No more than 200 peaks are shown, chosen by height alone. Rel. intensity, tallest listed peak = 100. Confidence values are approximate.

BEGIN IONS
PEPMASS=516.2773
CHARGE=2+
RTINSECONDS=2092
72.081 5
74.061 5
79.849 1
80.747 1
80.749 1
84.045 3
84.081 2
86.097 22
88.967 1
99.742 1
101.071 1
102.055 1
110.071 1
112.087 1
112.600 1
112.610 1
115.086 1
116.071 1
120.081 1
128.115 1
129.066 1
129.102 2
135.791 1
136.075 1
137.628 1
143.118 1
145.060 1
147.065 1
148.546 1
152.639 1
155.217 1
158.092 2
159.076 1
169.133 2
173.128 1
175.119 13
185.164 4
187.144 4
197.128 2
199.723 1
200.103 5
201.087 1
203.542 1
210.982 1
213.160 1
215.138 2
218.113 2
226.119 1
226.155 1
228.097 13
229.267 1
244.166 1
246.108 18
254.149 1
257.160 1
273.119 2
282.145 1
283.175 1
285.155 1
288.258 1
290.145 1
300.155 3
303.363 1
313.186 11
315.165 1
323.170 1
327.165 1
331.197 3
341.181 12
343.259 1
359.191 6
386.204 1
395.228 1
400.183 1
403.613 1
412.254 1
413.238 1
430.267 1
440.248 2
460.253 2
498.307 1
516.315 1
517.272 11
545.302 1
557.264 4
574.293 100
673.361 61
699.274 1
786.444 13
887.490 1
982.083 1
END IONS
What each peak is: y1+ 175.119, y2+ 290.145, y4+ 460.253, y6+ 574.293, y7+ 673.361, y8+ 786.444, y9+ 887.490, b2+ 145.060, b3+ 246.108, b4+ 359.191, y1-NH3+ 158.092, y2-NH3+ 273.119, y3-NH3+ 386.204, y6-NH3+ 557.264, b3-H2O+ 228.097, b4-H2O+ 341.181, b5-H2O+ 440.248, a3+ 218.113, a4+ 331.197, internal-GT 159.076, internal-LV-CO 185.164, internal-TL-CO 187.144, internal-TL-H2O 197.128, internal-LV 213.160, internal-TL 215.138, internal-GGGL 285.155, Imm-V 72.081, Imm-T 74.061, Imm-L/I 86.097, Imm-R-NH3 112.087
Top hit: SGTLVGGGLDR
Confidence in the match: 0.99
Modifications: none
Formula: C42H74N14O16
Calculated mass: 1030.5407 Da
Error: -0.7 ppm
Explained intensity: 80%
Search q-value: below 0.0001
Precursor neutral mass: 1030.540 Da
Residues whose order the peaks leave open: S1-G2, G8-L9

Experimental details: Species of origin: Schistosoma mansoni. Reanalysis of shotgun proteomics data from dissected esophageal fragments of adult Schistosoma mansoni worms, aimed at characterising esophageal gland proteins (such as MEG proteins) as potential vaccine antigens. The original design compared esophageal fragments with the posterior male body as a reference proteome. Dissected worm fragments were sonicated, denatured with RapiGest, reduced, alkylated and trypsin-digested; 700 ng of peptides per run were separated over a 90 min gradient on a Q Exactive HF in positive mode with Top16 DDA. Sample details: material: esophageal fragment of adult worm; time: adult, 45 days after mouse infection. Proteolysis: trypsin. Source instrument: Q Exactive HF.